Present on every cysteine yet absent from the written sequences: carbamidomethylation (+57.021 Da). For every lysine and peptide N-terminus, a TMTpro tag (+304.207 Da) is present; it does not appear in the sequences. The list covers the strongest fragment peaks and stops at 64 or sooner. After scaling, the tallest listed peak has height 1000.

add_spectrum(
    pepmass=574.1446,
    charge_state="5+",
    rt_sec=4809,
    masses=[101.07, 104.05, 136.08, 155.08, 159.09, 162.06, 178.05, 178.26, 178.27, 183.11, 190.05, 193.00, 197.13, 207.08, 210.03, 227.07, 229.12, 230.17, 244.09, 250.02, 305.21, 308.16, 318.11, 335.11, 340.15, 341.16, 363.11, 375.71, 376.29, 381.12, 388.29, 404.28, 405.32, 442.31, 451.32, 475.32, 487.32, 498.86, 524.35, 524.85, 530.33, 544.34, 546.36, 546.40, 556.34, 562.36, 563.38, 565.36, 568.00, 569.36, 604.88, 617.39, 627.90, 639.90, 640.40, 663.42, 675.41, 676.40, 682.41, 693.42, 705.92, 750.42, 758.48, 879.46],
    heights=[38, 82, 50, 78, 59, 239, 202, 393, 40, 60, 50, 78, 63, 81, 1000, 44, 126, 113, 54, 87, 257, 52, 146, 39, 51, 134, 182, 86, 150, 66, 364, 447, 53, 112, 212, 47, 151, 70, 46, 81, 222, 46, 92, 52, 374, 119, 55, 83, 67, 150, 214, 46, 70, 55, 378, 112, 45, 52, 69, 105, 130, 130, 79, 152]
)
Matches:
1. KAITDAAMMAEELKK	0.99
Calculated mass: 2865.6814 Da | Precursor error: +1.8 ppm | Share of listed intensity explained: 21% | Residues the ladder does not order: K1-D5
Fragment ions: 104.05 (immonium M), 305.21 (cleaved tag), 442.31 (y(2)^2+), 451.32 (y(1)), 498.86 (y(3)^2+), 563.38 (y(4)^2+), 569.36 (b(5)^2+), 604.88 (b(6)^2+), 627.90 (y(5)^2+), 640.40 (b(7)^2+), 663.42 (y(6)^2+), 705.92 (b(8)^2+)

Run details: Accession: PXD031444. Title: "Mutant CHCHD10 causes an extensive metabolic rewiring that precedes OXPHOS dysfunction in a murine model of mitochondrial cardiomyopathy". The sample was prepared from Mus musculus. Experimental condition: material: heart. Peptides were produced with trypsin as the protease. The instrument was Orbitrap Fusion Lumos, and the fragmentation method was HCD.